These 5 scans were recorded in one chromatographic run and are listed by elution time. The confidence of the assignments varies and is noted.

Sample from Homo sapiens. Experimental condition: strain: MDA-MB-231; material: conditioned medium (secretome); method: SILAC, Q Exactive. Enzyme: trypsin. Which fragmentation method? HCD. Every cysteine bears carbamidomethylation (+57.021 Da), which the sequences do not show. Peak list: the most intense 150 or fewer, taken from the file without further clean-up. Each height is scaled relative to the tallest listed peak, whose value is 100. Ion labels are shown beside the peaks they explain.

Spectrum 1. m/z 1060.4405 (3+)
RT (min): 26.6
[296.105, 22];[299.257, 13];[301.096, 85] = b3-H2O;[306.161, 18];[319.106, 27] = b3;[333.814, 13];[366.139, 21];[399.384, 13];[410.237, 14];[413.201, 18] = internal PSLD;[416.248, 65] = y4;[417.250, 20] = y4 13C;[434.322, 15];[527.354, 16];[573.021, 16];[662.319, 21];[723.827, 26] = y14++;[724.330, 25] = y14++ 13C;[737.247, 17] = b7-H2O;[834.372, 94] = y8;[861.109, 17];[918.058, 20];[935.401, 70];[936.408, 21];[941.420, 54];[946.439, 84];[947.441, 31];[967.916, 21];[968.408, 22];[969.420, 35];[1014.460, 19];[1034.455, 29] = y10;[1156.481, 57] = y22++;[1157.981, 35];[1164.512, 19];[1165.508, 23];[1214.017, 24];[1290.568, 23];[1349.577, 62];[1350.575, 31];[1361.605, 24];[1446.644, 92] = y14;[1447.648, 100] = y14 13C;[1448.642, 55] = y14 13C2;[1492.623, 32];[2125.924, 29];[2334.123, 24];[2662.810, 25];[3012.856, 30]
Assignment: ASCYN(+0.98)SALGCCSDGKTPSLDAEGSNCPATK
Conf.: uncertain
Next best: none

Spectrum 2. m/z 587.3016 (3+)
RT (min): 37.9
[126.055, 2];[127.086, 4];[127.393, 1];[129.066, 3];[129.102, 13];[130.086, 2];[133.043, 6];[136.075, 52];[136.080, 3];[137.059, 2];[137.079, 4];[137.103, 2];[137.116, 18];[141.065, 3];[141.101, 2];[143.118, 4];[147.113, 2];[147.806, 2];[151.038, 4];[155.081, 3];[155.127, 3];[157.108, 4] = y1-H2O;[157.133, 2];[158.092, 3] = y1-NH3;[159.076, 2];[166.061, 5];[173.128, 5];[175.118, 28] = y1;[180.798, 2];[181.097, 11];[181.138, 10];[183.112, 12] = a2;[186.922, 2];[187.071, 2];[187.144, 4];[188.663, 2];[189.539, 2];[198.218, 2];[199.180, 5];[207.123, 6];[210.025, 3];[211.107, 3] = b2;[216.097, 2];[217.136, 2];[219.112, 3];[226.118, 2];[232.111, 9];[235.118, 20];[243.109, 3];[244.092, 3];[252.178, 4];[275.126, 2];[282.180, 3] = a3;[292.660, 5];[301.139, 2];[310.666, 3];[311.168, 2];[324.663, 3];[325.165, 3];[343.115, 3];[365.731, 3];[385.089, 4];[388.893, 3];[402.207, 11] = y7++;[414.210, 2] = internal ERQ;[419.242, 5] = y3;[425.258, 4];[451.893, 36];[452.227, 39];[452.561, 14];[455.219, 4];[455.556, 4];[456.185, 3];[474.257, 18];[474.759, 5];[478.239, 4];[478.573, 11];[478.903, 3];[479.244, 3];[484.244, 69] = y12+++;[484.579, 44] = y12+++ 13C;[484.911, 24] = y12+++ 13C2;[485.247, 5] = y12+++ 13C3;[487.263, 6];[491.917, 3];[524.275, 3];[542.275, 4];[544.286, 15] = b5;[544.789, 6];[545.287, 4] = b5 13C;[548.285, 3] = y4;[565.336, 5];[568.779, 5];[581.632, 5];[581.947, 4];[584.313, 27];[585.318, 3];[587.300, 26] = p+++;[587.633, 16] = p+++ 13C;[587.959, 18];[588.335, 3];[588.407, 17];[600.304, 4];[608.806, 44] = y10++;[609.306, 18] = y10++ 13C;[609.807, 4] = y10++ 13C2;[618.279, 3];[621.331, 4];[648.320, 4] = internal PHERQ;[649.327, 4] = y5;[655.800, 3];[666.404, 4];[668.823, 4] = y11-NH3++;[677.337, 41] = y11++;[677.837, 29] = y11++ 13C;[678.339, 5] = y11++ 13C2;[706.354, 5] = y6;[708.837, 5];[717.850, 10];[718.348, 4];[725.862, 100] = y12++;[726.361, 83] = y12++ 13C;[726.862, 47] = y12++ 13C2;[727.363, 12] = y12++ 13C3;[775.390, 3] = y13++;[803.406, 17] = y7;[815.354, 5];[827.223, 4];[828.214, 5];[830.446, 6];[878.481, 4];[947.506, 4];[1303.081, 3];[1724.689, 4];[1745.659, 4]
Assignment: (-17.03)-QVVPHERQPGTEMLR
Conf.: secure
Next best: none

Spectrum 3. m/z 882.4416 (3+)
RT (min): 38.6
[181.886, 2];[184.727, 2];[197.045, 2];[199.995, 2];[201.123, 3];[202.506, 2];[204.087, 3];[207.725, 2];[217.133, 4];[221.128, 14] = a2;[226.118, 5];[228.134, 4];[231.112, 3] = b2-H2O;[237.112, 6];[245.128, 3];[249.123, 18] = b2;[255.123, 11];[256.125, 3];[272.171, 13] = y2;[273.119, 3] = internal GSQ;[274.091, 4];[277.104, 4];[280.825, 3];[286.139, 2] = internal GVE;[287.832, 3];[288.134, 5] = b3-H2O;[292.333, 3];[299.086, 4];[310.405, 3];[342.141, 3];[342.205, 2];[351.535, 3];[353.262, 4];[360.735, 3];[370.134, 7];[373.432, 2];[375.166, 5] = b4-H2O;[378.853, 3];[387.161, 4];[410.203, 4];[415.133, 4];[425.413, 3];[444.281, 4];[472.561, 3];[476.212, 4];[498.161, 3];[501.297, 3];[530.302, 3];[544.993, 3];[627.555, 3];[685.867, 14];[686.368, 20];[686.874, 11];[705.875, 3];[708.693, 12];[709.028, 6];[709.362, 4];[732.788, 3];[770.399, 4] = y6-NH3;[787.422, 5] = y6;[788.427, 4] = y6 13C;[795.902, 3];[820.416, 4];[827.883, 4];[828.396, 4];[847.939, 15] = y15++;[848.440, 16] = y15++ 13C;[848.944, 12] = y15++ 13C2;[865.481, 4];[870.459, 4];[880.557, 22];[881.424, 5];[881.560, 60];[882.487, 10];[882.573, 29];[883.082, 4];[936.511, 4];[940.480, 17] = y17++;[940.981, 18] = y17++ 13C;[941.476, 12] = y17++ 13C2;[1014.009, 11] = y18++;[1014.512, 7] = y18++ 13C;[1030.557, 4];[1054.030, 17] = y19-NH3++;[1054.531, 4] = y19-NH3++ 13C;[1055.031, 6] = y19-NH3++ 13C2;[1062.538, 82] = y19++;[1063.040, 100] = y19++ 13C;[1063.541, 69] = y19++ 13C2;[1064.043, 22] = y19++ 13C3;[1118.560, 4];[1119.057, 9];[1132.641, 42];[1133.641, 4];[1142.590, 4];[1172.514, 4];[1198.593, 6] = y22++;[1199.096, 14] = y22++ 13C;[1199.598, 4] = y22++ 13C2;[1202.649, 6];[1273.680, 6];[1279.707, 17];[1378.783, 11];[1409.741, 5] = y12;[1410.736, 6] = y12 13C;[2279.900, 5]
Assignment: FTGSQPFGQGVEHATANKQVCKPR at M+1
Conf.: favoured
Next best: FTGSQPFGQGVEHATAN(+0.98)KQVCKPR - outside chance
A deamidated peptide is hard to tell from a heavier isotope of the unmodified one.

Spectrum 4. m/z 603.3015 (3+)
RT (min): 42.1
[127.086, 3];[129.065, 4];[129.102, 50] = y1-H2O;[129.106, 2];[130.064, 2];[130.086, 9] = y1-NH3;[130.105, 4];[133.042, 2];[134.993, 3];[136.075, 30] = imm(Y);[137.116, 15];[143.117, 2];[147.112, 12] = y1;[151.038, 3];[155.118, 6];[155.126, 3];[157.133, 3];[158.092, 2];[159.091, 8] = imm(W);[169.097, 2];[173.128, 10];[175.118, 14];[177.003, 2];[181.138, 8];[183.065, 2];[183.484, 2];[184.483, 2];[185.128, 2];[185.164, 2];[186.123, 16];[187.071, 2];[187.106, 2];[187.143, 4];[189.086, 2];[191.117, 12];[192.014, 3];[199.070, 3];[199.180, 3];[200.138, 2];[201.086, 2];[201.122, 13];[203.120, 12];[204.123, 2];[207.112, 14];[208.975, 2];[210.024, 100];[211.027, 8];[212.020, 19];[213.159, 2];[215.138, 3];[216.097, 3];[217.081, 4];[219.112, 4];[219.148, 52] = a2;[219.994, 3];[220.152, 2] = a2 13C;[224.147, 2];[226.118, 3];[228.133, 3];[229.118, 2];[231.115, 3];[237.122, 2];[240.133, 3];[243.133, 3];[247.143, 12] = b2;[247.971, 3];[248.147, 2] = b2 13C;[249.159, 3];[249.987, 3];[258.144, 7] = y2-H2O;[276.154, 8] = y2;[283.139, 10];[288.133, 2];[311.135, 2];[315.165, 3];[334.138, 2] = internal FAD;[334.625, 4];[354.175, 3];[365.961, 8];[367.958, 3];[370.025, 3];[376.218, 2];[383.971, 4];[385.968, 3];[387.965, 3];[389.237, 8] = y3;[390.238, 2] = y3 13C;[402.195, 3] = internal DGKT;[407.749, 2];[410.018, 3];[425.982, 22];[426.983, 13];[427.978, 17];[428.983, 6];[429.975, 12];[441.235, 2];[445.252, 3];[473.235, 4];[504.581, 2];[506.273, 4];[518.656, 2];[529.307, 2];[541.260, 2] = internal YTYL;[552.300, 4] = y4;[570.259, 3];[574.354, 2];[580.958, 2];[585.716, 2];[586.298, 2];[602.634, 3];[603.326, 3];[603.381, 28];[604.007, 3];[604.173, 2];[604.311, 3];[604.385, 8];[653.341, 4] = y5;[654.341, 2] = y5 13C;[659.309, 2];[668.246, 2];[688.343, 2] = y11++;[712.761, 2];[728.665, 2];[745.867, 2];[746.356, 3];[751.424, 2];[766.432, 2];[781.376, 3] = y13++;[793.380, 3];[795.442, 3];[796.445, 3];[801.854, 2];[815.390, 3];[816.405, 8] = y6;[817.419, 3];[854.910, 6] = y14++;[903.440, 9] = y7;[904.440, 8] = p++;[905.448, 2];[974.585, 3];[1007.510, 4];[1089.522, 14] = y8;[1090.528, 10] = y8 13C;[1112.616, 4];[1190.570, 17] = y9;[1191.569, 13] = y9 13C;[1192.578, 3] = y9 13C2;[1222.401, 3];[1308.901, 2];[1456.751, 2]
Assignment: VFADGKTWSYTYLEK
Conf.: secure
Next best: none

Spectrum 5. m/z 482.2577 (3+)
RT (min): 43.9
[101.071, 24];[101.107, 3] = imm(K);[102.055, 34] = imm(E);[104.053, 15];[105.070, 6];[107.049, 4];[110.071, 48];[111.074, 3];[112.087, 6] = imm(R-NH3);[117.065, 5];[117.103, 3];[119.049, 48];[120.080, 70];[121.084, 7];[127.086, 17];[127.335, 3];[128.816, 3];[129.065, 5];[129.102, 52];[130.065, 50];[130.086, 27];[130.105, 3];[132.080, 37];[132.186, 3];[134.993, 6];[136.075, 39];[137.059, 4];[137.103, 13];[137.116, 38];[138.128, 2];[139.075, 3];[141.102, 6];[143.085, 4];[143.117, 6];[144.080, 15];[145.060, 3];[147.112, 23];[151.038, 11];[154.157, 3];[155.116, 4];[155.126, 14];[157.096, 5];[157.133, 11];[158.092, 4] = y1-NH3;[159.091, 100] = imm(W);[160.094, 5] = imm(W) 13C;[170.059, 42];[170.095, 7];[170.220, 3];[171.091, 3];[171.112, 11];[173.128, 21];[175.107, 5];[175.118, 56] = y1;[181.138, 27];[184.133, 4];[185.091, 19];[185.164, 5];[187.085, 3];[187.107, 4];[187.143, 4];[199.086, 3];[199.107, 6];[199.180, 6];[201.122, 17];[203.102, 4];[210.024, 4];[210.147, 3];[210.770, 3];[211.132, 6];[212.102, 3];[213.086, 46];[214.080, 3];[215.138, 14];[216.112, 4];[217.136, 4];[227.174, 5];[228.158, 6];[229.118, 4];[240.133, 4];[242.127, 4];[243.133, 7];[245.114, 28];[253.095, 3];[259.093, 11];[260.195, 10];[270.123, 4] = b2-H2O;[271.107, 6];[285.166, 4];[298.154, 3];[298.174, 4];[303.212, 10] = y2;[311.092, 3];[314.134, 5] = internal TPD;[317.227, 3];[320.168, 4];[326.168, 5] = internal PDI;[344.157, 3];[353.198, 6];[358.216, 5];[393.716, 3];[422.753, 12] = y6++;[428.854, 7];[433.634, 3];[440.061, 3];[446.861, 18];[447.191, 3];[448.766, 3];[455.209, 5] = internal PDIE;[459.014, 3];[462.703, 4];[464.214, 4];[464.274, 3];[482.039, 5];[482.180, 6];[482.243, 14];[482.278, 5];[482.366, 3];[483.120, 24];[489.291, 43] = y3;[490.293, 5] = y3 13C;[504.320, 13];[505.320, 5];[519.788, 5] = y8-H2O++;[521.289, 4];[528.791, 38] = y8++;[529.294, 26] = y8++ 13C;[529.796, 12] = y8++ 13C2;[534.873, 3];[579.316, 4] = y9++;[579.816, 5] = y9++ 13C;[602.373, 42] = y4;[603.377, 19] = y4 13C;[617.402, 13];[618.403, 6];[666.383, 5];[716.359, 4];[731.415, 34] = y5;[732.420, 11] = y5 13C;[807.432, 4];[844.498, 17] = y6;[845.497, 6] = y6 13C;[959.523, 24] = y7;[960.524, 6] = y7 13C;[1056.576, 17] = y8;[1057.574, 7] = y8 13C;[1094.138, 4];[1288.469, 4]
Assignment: WTTPDIEIWKR
Conf.: secure
Next best: none